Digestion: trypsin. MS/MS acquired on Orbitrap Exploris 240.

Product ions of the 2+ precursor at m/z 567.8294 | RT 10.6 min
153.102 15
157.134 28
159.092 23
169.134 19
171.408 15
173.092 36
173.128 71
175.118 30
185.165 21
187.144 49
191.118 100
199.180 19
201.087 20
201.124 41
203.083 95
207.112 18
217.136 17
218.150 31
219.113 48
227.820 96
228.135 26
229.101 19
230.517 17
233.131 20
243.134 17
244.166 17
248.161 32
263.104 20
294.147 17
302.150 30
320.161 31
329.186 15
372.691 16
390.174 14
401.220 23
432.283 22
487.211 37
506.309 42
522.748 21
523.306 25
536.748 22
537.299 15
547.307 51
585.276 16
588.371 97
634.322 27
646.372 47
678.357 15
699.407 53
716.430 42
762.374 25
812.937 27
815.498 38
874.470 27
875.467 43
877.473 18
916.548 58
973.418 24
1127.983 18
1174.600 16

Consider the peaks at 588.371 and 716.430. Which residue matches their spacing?
The spacing of 128.059 matches glutamine (Q), whose residue mass is 128.059.

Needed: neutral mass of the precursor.
M = (m/z − 1.00728) × 2 = 1133.644 Da.

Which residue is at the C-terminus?
Lysine, i.e. K.

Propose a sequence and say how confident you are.
AFTVQGVALTK (almost certain, 99%)

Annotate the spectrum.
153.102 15 unknown
157.134 28 unknown
159.092 23 unknown
169.134 19 unknown
171.408 15 unknown
173.092 36 unknown
173.128 71 unknown
175.118 30 unknown
185.165 21 unknown
187.144 49 unknown
191.118 100 a2
199.180 19 unknown
201.087 20 unknown
201.124 41 unknown
203.083 95 unknown
207.112 18 unknown
217.136 17 unknown
218.150 31 unknown
219.113 48 b2
227.820 96 unknown
228.135 26 internal GVA
229.101 19 unknown
230.517 17 unknown
233.131 20 unknown
243.134 17 unknown
244.166 17 unknown
248.161 32 y2
263.104 20 unknown
294.147 17 unknown
302.150 30 b3-H2O
320.161 31 b3
329.186 15 unknown
372.691 16 unknown
390.174 14 unknown
401.220 23 b4-H2O
432.283 22 y4
487.211 37 unknown
506.309 42 unknown
522.748 21 unknown
523.306 25 y10-H2O²⁺
536.748 22 unknown
537.299 15 unknown
547.307 51 unknown
585.276 16 unknown
588.371 97 y6
634.322 27 unknown
646.372 47 unknown
678.357 15 unknown
699.407 53 y7-NH3
716.430 42 y7
762.374 25 unknown
812.937 27 unknown
815.498 38 y8
874.470 27 unknown
875.467 43 unknown
877.473 18 unknown
916.548 58 y9
973.418 24 unknown
1127.983 18 unknown
1174.600 16 unknown

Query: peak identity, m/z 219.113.
The peak at m/z 219.113 belongs to b2, i.e. the first 2 residues (AF), charge 1+.

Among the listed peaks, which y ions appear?
y2, y4, y6, y7, y8 and y9.

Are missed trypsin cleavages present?
Missed cleavages: none.

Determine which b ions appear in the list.
b2 and b3.